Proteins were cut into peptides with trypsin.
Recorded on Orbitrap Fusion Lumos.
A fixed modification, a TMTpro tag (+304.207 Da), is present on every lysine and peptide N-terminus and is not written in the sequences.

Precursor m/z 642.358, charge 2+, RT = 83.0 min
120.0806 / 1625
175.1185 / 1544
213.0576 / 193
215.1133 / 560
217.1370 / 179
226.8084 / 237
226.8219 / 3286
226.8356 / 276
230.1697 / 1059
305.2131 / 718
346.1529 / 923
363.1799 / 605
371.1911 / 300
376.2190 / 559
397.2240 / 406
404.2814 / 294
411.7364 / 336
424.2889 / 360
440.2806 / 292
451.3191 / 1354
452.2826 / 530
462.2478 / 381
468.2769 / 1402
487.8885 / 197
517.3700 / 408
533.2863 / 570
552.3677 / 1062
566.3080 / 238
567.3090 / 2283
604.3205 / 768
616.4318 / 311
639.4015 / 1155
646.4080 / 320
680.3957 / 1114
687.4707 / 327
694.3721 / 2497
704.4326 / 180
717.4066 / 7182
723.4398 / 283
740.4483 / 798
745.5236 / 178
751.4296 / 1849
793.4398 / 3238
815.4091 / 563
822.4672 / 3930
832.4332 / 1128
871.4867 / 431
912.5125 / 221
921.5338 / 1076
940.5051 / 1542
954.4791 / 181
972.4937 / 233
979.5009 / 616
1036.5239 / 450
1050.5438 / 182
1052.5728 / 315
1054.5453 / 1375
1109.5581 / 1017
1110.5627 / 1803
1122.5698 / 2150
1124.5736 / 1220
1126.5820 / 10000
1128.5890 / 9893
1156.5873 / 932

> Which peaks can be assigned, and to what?
* 175.1185 = y1
* 363.1799 = y3
* 462.2478 = y4
* 533.2863 = y5
* 604.3205 = y6
* 717.4066 = y7
* 832.4332 = y8
* 452.2826 = b1
* 567.3090 = b2
* 680.3957 = b3
* 751.4296 = b4
* 822.4672 = b5
* 921.5338 = b6
* 1052.5728 = b7
* 215.1133 = y2-NH3
* 346.1529 = y3-NH3
* 815.4091 = y8-NH3
* 424.2889 = a1
* 723.4398 = a4
* 371.1911 = int(DLAA)
* 120.0806 = Imm-F
* 305.2131 = cleaved tag

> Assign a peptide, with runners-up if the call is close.
1. FDLAAVMGR	0.99

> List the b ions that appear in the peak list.
b1, b2, b3, b4, b5, b6 and b7.

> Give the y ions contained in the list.
y1, y3, y4, y5, y6, y7 and y8.